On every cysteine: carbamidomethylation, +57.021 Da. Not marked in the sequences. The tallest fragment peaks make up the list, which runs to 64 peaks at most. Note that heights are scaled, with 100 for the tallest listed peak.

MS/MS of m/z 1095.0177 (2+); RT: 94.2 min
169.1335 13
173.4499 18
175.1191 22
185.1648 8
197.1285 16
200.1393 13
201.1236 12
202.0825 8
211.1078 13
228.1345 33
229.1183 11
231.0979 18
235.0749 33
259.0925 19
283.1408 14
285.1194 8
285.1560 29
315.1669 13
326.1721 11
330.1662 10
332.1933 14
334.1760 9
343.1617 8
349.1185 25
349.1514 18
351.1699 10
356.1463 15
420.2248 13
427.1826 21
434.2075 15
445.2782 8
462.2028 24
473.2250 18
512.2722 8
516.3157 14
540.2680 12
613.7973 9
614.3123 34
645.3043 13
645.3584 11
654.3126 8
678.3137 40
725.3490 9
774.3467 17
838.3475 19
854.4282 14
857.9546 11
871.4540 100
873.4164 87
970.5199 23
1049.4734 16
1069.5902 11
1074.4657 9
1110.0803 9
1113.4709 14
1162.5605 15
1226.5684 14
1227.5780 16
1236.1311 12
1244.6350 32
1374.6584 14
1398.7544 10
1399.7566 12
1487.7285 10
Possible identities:
1. VQGYLTDSVIFQCPTEM(+15.99)GK, 90%
Modified residues: oxidation on M17
Formula: C95H149N23O32S2
Calculated monoisotopic mass: 2188.0180 Da
Share of listed intensity explained: 25%
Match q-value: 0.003
Residues the ladder does not order: V1-Q2, Y4-I10, F11-Q12, P14-E16, M17-K19
Explained peaks: a2 (200.1393), b2-NH3 (211.1078), b2 (228.1345), b3 (285.1560), y3 (351.1699), y4-H2O (462.2028), y6-CH4SO (614.3123), y11-H2O^2 (654.3126), y6 (678.3137), y7-CH4SO (774.3467), y7 (838.3475), y9-CH4SO (1049.4734), y9 (1113.4709), y10-CH4SO (1162.5605)
Probable co-eluting peptide: M(+15.99)SNINNVTDIVVPEEALNAK (2+), giving b2 (235.0749), y3 (332.1933), b3 (349.1185), y4 (445.2782), y5 (516.3157), y6 (645.3584), y8 (871.4540), y9 (970.5199), y10 (1069.5902), y13 (1398.7544)

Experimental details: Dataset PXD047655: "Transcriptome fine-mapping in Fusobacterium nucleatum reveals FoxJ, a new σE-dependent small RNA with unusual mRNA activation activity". Biological source: Fusobacterium nucleatum subsp. nucleatum ATCC 23726. Proteins were proteolysed with trypsin. Instrument used: Orbitrap Fusion. Fragmentation used: HCD.